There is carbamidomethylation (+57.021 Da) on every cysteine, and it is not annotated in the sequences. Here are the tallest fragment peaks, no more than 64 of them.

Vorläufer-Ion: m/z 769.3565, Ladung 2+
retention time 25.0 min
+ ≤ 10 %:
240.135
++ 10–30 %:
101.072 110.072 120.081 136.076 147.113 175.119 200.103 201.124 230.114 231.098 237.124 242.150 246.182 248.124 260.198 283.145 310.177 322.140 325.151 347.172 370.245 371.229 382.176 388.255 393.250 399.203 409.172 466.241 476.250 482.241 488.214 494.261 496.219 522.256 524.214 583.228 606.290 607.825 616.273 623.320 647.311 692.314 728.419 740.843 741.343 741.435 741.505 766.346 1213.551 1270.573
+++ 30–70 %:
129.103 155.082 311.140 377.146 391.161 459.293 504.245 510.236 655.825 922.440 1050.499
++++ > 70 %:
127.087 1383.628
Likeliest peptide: GPP(ox)GYQGVQGDAGYR
Chance of being right: 90%
Chemical formula: C66H96N20O23 | Mass error: +1.8 ppm | Cleavages seen: 9 of 14 | Source protein: Uncharacterized protein LOC116300057 (LOC116300057, A0A6P8IBJ3) | Stretches of unproven order: G7-V8, Q9-D11, A12-Y14
Matched peaks:
* 175.119 = y(1)
* 466.241 = y(4)
* 766.346 = y(7)
* 922.440 = y(9)
* 1050.499 = y(10)
* 1213.551 = y(11)
* 1270.573 = y(12)
* 1383.628 = y(13)
* 692.314 = y(13)++
* 740.843 = y(14)++
* 155.082 = b(2)
* 325.151 = b(4)
* 488.214 = b(5)
* 616.273 = b(6)
* 127.087 = a(2)
* 240.135 = a(3)
* 101.072 = immonium Q
* 136.076 = immonium Y
* 741.343 = y(14)++ M+1

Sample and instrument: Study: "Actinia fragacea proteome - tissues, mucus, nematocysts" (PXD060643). The sample was obtained from Actinia fragacea. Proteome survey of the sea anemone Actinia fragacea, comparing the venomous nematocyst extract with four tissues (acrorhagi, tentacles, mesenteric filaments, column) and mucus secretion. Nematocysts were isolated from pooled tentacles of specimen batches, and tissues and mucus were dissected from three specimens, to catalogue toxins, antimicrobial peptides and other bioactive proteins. Experimental condition: extract: SDT buffer protein extract, trypsin digest. Peptides were produced with trypsin as the protease. How were the spectra acquired? On Q Exactive HF, using HCD.